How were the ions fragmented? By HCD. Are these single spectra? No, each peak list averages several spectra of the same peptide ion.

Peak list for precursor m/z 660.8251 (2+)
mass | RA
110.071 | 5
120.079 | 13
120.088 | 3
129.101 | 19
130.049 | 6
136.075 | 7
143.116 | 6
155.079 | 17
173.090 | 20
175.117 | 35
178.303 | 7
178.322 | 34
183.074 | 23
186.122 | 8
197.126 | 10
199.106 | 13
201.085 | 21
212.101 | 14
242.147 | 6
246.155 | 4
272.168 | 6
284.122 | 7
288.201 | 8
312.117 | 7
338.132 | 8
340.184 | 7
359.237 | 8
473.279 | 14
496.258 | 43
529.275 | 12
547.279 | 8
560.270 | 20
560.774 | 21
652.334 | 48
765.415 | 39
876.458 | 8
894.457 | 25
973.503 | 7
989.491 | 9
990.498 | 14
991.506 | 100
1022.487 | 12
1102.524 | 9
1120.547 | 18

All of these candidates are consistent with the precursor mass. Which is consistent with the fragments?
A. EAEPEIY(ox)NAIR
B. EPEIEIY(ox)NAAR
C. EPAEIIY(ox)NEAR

A
Matched b and y fragment ions: 12 for A, 2 for B and 3 for C.

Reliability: confident
Peak assignments:
991.506  y8
652.334  y5
496.258  y8++
765.415  y6
175.117  y1
894.457  y7
183.074  b2-H2O
560.774  y9++
201.085  b2
173.090  a2
1120.547  y9
473.279  y4
288.201  y2
359.237  y3
340.184  internal-PEI
136.075  Imm-Y
312.117  b3-H2O
973.503  y8-H2O